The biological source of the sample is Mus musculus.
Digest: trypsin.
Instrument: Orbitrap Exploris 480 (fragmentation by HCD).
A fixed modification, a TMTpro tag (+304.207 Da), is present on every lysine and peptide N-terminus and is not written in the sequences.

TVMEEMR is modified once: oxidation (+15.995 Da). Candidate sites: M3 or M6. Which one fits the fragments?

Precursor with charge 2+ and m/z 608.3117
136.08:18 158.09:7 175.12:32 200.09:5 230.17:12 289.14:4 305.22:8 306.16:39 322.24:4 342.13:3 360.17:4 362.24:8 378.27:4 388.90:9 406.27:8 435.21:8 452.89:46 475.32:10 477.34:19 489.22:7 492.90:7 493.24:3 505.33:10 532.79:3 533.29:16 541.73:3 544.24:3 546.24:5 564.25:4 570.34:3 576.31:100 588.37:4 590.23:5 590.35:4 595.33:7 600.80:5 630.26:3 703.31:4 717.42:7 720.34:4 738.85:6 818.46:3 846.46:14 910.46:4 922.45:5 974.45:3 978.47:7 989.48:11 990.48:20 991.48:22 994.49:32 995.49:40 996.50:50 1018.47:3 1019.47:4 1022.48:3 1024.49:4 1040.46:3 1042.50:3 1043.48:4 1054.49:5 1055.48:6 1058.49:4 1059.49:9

The modification must be on M3, not on M6, to fit y(2) at 306.16, y(3) at 435.21 and b(5) at 910.46. M3 is the site: TVM(+15.99)EEMR.

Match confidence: 0.99
Labelled peaks: parent-CH4SO 2+ (576.31); y(2) (306.16); y(1) (175.12); a(2) (477.34); b(5)-CH4SO (846.46); b(2) (505.33); whole tag (305.22); y(3) (435.21); b(1) (406.27); b(4)-CH4SO (717.42); y(1)-NH3 (158.09); y(4)-H2O (546.24); b(5) (910.46); y(2)-NH3 (289.14); b(3)-CH4SO (588.37); y(4) (564.25); a(1) (378.27)